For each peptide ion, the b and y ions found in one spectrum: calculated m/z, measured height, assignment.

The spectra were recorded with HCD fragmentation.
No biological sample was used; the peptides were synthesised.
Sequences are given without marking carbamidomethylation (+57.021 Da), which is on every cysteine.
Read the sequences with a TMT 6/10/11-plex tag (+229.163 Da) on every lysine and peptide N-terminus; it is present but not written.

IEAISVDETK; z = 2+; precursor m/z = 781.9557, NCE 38
343.254   57% <b1>
376.276   44% <y1>
472.297   100% <b2>
477.323   43% <y2>
543.334   96% <b3>
606.366   52% <y3>
656.418   45% <b4>
721.393   27% <y4>
743.450   32% <b5>
820.461   12% <y5>
842.518   6% <b6>
907.493   37% <y6>
957.545   26% <b7>
1020.577   10% <y7>
1086.588   7% <b8>
1091.615   11% <y8>
1187.636   3% <b9>
1220.657   12% <y9>

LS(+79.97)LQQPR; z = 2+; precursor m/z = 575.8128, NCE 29
175.119   10% <y1>
272.172   100% <y2>
343.254   29% <b1>
400.230   37% <y3>
510.253   23% <b2>
528.289   19% <y4>
641.373   76% <y5>
751.395   23% <b4>
808.371   10% <y6>
879.454   55% <b5>

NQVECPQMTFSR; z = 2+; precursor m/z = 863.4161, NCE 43
175.119   54% <y1>
262.151   16% <y2>
344.213   80% <b1>
409.219   16% <y3>
472.272   100% <b2>
510.267   15% <y4>
571.340   50% <b3>
641.308   5% <y5>
700.383   76% <b4>
860.413   58% <b5>
866.419   30% <y7>
1026.450   22% <y8>
1085.525   9% <b7>
1155.492   6% <y9>
1254.561   7% <y10>

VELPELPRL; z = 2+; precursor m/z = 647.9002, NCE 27
329.239   31% <b1>
385.256   15% <y3>
458.281   31% <b2>
498.340   100% <y4>
571.365   31% <b3>
582.353   46% <b8++>
724.435   31% <y6>
797.461   85% <b5>
837.519   23% <y7>
910.545   38% <b6>
966.562   23% <y8>